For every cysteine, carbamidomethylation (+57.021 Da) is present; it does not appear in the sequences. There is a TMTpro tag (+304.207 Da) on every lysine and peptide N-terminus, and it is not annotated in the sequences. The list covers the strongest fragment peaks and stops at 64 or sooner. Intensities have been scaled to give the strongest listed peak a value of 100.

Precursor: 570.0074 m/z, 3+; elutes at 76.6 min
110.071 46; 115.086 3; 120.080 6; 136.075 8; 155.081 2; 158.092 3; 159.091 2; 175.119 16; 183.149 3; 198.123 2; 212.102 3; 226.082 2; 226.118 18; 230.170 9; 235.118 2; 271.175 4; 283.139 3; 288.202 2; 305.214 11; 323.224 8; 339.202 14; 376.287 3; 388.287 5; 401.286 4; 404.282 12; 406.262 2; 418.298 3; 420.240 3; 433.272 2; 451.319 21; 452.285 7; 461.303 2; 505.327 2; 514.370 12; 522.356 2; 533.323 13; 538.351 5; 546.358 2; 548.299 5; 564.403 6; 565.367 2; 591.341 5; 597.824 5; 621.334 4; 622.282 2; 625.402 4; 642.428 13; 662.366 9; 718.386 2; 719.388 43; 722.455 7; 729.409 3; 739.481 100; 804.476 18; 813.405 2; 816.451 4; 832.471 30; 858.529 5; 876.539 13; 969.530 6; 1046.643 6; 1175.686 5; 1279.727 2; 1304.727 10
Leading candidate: VEEGLHPQIIIR, confident
Modifications: only the fixed ones | Elemental formula: C71[13C]7H131N19[15N]2O21 | Calculated monoisotopic mass: 1707.0004 Da | Precursor error: -0.0 ppm | Explained intensity: 77% | Cleavages seen: 11 of 11 | Taxon: Mus musculus | Order not fixed by the main ion series: none
Peaks accounted for:
y1	175.12
y2	288.20
y3	401.29
y4	514.37
y5	642.43
y6	739.48
y7	876.54
y9	1046.64
y10	1175.69
y11	1304.73
b1	404.28
b2	533.32
b3	662.37
b4	719.39
b5	832.47
b6	969.53
b8^2+	597.82
y1-17	158.09
y2-17	271.18
y5-17	625.40
y6-17	722.46
a1	376.29
a2	505.33
a5	804.48
int PQ-28	198.12
int PQ	226.12
int HP	235.12
int PQI	339.20
int PQII	452.29
int PQIII	565.37
imm(H)	110.07
cleaved tag	305.21

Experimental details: Sampled organism(s): Mus musculus. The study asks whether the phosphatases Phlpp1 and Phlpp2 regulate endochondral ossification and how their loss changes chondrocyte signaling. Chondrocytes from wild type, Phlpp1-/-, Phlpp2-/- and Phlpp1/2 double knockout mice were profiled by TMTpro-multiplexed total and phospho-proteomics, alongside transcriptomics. Experimental condition: material: chondrocytes; extract: total protein (unenriched); fraction: 12. Digest: trypsin. Note that the instrument was Orbitrap Fusion Lumos.